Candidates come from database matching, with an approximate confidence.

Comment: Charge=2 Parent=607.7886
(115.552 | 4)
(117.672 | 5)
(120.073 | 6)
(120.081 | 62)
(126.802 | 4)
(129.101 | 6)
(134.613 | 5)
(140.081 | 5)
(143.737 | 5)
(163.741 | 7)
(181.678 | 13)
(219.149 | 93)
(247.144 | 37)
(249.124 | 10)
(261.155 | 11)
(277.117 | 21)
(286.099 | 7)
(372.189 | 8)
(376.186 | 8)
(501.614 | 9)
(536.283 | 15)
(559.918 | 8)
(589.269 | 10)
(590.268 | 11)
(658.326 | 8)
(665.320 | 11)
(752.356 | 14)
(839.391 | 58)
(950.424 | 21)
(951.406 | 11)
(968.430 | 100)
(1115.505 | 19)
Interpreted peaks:
120.08  immonium F
129.10  y1-H2O
219.15  a2
247.14  b2
249.12  int. FE-CO
261.16  y2
277.12  int. FE
372.19  y3-NH3
376.19  b3
536.28  y4
665.32  y5
752.36  y6
839.39  y7
950.42  y8-H2O
951.41  y8-NH3
968.43  y8
1115.51  y9
Rank 1: VFESSEFQNK (0.99)
Elemental formula: C54H79N13O19
Backbone bonds with an ion: 7 of 9
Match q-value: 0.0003
Precursor neutral mass: 1213.563 Da

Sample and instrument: The specimen is from Arabidopsis thaliana. Recorded for this sample: material: leaf; extract: anti-GFP immunoprecipitate, on-bead tryptic digest. Digested with trypsin. The spectra were recorded on LTQ Orbitrap.